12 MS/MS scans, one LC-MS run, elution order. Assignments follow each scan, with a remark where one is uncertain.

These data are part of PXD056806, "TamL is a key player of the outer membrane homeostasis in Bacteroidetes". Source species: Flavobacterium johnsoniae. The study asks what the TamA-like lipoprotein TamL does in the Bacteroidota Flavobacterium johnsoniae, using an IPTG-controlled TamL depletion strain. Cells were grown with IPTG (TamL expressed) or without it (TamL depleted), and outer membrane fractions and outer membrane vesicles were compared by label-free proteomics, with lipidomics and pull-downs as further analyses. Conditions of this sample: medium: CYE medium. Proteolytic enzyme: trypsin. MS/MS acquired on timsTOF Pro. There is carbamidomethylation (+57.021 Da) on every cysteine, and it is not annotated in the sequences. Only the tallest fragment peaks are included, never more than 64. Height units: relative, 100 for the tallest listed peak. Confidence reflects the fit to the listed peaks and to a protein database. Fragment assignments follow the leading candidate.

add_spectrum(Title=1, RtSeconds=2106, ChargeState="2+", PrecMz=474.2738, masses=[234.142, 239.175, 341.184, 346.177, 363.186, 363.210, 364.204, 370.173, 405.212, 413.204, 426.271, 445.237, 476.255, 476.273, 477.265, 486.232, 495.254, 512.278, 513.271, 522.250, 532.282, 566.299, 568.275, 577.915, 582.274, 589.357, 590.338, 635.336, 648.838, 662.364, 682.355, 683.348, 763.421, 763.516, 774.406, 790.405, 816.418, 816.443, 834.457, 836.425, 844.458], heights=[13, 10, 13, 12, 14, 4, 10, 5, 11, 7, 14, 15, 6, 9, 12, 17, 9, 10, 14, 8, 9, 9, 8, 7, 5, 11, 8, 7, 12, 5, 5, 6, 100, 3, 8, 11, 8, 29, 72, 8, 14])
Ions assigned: 763.421 -> y7 | 834.457 -> y8 | 816.443 -> y8-H2O | 363.186 -> y3 | 234.142 -> y2 | 341.184 -> b4-H2O | 589.357 -> y5 | 476.273 -> y4
Match: LASSLLESK [99%]
Matched intensity: 47%
Bond coverage: 6 of 8
From protein: UDP-N-acetylglucosamine--N-acetylmuramyl-(pentapeptide) pyrophosphoryl-undecaprenol N-acetylglucosamine transferase (murG, A5FIY3)
Measured neutral mass: 946.533 Da

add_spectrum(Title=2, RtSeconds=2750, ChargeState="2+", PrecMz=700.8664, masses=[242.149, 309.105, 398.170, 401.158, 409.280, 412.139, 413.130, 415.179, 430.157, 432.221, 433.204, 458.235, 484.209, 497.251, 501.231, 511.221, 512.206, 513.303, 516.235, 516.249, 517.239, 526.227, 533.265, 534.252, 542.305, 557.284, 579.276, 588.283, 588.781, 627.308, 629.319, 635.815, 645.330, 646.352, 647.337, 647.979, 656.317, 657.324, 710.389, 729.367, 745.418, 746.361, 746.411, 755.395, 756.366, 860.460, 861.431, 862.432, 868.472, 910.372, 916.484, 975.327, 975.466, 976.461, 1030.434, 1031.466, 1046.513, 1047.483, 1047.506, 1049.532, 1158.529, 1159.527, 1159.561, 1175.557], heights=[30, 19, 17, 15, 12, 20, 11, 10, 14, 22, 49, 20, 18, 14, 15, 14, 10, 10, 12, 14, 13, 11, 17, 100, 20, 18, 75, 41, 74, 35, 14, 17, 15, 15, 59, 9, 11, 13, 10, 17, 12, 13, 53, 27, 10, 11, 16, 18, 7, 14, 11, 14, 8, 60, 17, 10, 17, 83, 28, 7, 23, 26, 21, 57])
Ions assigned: 579.276 -> y11-NH3++ | 755.395 -> b7 | 432.221 -> y4 | 533.265 -> y5 | 635.815 -> y12-NH3++ | 1046.513 -> y10 | 646.352 -> y6 | 629.319 -> y6-NH3 | 516.235 -> y5-NH3 | 745.418 -> y7 | 860.460 -> y8 | 656.317 -> b6 | 975.466 -> y9 | 868.472 -> b8
Match: LLQADDVITNNGK [90%]
Matched intensity: 18%
Bond coverage: 7 of 12
From protein: TonB-linked outer membrane protein, SusC/RagA family (SAMN05444388_102376, A0A1M5J463)
Measured neutral mass: 1399.718 Da

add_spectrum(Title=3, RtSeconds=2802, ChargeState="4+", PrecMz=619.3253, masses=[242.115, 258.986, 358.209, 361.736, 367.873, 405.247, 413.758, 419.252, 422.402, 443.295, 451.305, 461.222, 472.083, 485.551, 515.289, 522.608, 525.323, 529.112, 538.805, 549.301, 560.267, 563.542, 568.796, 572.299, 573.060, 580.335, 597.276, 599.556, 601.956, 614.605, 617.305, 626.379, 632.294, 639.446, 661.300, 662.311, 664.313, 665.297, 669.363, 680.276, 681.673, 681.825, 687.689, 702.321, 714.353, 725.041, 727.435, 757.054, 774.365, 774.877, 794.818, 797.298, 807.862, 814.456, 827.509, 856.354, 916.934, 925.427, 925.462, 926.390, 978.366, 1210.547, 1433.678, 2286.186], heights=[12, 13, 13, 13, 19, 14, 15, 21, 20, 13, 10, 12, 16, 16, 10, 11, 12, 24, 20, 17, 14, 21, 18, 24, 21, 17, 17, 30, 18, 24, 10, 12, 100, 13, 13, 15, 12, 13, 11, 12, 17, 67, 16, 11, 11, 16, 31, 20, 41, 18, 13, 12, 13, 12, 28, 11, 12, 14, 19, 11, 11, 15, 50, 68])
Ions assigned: 632.294 -> y10++ | 2286.186 -> y20 | 681.825 -> y11++ | 1433.678 -> y12 | 774.365 -> y13++ | 727.435 -> b7 | 572.299 -> y20++++ | 413.758 -> b8++ | 405.247 -> b8-NH3++ | 664.313 -> y5
Match: TSPIKVTVTNAVAQERDPNDYR [90%]
Matched intensity: 34%
Bond coverage: 8 of 21
From protein: Oxygen tolerance (SAMN05444388_10993, A0A1M5S1N8)
Measured neutral mass: 2473.272 Da

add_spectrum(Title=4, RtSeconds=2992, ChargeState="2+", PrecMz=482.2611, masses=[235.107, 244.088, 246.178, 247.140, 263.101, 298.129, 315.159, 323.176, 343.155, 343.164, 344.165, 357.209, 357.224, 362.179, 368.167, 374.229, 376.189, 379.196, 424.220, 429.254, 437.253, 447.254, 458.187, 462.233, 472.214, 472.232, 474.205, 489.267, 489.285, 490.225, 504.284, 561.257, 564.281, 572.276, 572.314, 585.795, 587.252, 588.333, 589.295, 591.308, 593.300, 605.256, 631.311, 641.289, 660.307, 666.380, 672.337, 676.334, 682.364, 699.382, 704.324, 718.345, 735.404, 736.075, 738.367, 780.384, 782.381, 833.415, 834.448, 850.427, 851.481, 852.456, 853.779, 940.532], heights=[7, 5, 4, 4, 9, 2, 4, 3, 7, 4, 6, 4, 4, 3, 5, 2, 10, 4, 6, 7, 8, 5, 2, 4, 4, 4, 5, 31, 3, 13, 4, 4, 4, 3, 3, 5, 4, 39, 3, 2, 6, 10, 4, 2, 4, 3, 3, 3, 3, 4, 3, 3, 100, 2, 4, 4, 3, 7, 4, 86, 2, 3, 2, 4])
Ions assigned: 735.404 -> y6 | 850.427 -> y7 | 588.333 -> y5 | 489.267 -> y4 | 376.189 -> b3 | 263.101 -> DF internal | 833.415 -> y7-NH3 | 235.107 -> DF-CO internal | 246.178 -> y2 | 357.209 -> y3-NH3 | 343.164 -> VDQ internal | 472.232 -> y4-NH3 | 572.276 -> b5-H2O | 718.345 -> b6
Match: LDFVDQVK [99%]
Matched intensity: 60%
Bond coverage: 5 of 7
From protein: S-adenosylmethionine synthase (metK, A5FJU1)
Measured neutral mass: 962.508 Da

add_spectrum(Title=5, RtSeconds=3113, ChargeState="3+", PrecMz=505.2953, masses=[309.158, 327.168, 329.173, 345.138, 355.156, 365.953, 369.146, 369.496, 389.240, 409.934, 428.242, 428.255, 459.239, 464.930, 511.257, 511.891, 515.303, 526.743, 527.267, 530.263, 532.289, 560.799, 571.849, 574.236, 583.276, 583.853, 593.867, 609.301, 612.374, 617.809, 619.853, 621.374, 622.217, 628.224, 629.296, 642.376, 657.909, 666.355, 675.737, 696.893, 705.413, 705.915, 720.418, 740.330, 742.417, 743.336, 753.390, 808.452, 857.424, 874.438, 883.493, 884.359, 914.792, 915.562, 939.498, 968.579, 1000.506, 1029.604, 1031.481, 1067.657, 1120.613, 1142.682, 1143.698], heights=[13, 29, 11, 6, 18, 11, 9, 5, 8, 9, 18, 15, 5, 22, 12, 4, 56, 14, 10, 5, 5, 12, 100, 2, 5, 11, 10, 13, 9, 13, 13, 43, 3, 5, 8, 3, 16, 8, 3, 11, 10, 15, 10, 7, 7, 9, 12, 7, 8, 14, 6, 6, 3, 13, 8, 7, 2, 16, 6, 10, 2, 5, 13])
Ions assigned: 571.849 -> y9++ | 515.303 -> y8++ | 621.374 -> y10++ | 355.156 -> b4-NH3 | 1029.604 -> y8 | 705.915 -> y12-NH3++ iso1 | 915.562 -> y7 | 705.413 -> y12-NH3++ | 612.374 -> y10-H2O++ | 389.240 -> y3 | 1142.682 -> y9
Match: SNAVINEIRKEIK [90%]
Matched intensity: 38%
Bond coverage: 5 of 12
From protein: Nucleotide-binding universal stress protein, UspA family (SAMN05444388_104354, A0A1M5MY90)
Measured neutral mass: 1512.864 Da

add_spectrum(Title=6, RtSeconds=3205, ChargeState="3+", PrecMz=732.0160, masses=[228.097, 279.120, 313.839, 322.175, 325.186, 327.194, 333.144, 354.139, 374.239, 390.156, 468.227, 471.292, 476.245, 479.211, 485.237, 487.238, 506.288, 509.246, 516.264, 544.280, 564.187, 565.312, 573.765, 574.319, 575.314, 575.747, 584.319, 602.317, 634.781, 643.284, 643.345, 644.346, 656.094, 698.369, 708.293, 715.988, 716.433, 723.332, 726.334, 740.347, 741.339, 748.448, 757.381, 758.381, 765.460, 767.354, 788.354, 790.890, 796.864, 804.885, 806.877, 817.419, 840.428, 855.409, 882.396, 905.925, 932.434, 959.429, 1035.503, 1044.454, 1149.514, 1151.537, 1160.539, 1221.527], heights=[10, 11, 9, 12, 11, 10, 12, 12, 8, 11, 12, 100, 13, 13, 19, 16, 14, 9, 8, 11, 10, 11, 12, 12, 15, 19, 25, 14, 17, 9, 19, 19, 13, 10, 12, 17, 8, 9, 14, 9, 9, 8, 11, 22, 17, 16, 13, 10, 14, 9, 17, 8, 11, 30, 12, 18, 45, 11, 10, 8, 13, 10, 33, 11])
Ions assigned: 471.292 -> y4 | 932.434 -> b10 | 1160.539 -> b12 | 485.237 -> b6-H2O | 643.345 -> y6 | 602.317 -> b7 | 726.334 -> precursor-NH3+++ | 796.864 -> y14++ | 1149.514 -> y10 | 788.354 -> y14-NH3++ | 333.144 -> b4 | 574.319 -> a7 | 322.175 -> y6++ | 325.186 -> PNI internal | 757.381 -> y7 | 390.156 -> b5 | 740.347 -> y7-NH3 | 817.419 -> b9 | 374.239 -> y3
Match: SSGTGIVNTDIDYNNGDPNIK [99%]
Matched intensity: 39%
Bond coverage: 11 of 20
From protein: Outer membrane receptor for ferrienterochelin and colicins (SAMN05444388_103236, A0A1M5KW87)
Measured neutral mass: 2193.026 Da

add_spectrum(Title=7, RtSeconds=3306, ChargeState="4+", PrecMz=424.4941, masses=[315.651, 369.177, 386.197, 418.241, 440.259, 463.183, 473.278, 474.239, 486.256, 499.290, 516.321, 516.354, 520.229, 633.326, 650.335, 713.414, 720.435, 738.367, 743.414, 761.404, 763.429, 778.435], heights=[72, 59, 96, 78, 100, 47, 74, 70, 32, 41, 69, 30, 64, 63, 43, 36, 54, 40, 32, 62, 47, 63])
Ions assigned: 386.197 -> y3-NH3 | 516.321 -> y4 | 761.404 -> b6 | 499.290 -> y4-NH3 | 486.256 -> EDKL internal | 743.414 -> b6-H2O
Match: KFEDKLAALYIQQK [60%]
Measured neutral mass: 1693.947 Da

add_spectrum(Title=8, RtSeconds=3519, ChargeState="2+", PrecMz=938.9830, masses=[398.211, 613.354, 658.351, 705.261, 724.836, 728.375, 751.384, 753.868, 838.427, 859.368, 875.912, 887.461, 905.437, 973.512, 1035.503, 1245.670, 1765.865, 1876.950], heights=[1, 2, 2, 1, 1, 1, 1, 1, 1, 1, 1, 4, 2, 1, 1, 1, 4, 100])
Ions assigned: 1876.950 -> precursor | 613.354 -> b5 | 905.437 -> y8 | 753.868 -> y13++ | 728.375 -> b6
Match: LKELEDMIAAKEEAMR [90%]
Matched intensity: 83%
Bond coverage: 4 of 15
From protein: Chemotaxis protein MotB (SAMN05444388_10823, A0A1M6PAU9)
Measured neutral mass: 1875.951 Da

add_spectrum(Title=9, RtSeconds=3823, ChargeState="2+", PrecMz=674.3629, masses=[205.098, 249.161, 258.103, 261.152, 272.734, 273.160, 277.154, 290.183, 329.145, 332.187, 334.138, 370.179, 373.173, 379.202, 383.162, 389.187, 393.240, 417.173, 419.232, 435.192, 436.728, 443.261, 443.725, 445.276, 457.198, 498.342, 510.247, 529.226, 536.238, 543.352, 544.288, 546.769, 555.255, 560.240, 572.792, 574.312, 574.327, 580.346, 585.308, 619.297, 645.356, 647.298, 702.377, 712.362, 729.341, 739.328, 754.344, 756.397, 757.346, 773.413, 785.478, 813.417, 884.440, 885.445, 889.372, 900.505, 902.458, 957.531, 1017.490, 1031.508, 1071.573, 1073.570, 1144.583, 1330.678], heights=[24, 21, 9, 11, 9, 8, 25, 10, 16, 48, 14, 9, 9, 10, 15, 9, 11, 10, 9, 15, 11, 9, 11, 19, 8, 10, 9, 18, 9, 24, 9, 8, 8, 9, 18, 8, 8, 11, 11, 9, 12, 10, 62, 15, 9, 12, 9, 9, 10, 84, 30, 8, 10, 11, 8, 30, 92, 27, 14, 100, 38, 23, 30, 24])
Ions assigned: 1071.573 -> y10 | 900.505 -> y8 | 785.478 -> y7 | 957.531 -> y9 | 277.154 -> b2 | 543.352 -> y5 | 249.161 -> a2 | 393.240 -> y7++
Match: YLNGDLEISVPK [90%]
Matched intensity: 17%
Bond coverage: 5 of 11
Measured neutral mass: 1346.711 Da
Another precursor seems to contribute: GFLEEAQEIANK/2 at m/z 674.84, with 205.098 -> b2 | 445.276 -> y4 | 702.377 -> y6 | 773.413 -> y7 | 902.458 -> y8 | 1017.490 -> b9 | 1031.508 -> y9 | 1144.583 -> y10

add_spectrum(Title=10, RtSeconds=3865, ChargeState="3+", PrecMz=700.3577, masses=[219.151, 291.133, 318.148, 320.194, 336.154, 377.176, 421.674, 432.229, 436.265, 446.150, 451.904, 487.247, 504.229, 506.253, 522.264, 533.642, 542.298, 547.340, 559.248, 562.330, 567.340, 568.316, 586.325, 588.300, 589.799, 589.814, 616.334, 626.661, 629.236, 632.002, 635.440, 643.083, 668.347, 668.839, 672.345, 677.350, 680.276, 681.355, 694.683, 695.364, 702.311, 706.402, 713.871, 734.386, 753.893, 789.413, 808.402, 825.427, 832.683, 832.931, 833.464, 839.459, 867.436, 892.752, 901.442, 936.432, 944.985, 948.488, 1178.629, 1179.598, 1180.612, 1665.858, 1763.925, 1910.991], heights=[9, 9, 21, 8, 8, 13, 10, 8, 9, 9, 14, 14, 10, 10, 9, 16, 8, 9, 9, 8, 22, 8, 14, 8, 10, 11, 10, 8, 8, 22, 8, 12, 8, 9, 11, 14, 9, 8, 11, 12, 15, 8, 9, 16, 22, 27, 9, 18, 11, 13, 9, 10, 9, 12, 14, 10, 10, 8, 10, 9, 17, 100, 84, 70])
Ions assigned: 1763.925 -> y16 | 1910.991 -> y17 | 789.413 -> y14++ | 753.893 -> y13++ | 318.148 -> b3-H2O | 832.931 -> y15++ | 694.683 -> precursor-NH3+++ | 589.814 -> y10++ | 1178.629 -> y10 | 522.264 -> b5 | 446.150 -> NDSE internal | 336.154 -> b3
Match: STFVSATNITMLNDSEKIK [90%]
Matched intensity: 31%
Bond coverage: 6 of 18
From protein: T9SS C-terminal target domain-containing protein (SAMN05444388_104392, A0A1M5N246)
Measured neutral mass: 2098.051 Da

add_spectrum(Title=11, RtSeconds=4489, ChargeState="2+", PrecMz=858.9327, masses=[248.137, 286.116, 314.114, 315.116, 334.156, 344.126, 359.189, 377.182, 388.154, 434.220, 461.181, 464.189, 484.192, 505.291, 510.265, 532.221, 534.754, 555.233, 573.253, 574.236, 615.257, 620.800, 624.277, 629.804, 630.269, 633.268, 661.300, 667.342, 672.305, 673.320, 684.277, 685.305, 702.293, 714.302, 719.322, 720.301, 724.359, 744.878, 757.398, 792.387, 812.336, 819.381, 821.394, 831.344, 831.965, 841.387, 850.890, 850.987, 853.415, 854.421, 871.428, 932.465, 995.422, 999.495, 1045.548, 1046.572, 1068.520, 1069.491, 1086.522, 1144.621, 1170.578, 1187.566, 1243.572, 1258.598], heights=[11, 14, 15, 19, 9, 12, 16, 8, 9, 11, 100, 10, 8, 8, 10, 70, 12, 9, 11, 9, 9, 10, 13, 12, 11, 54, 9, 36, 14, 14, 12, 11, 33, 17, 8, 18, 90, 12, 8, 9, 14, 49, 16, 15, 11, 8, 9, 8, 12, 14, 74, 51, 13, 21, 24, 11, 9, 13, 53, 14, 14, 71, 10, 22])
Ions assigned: 932.465 -> y8 | 819.381 -> y7 | 1045.548 -> y9 | 672.305 -> b6 | 1144.621 -> y10 | 744.878 -> y13++ | 555.233 -> b5-H2O | 484.192 -> b4-H2O
Match: NNSWAVLLGDEETIR [90%]
Matched intensity: 14%
Bond coverage: 5 of 14
From protein: Hypothetical lipoprotein (Fjoh_1351, A5FK82)
Measured neutral mass: 1715.851 Da

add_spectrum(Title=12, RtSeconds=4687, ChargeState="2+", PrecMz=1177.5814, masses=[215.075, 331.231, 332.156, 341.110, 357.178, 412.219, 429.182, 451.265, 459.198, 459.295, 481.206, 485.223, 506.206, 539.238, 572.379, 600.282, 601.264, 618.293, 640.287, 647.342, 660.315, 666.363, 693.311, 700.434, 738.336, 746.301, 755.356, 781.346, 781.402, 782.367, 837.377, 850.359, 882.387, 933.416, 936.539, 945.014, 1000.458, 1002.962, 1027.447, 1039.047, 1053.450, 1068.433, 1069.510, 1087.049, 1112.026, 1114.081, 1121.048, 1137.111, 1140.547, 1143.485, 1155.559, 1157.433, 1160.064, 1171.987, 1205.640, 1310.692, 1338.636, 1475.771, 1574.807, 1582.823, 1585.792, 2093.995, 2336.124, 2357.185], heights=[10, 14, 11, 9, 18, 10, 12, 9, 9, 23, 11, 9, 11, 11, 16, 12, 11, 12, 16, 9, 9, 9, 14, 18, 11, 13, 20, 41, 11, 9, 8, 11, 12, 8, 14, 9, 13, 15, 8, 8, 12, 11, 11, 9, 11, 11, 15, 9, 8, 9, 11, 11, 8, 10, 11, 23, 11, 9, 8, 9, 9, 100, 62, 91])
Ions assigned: 781.346 -> b6 | 459.295 -> y5 | 700.434 -> y7 | 572.379 -> y6 | 331.231 -> y3 | 600.282 -> b5-H2O | 618.293 -> b5 | 882.387 -> b7 | 601.264 -> b5-NH3 | 1027.447 -> b8-H2O
Match: FNNELYTYGNGFSFQLGAIAK [90%]
Matched intensity: 17%
Bond coverage: 7 of 20
Measured neutral mass: 2353.148 Da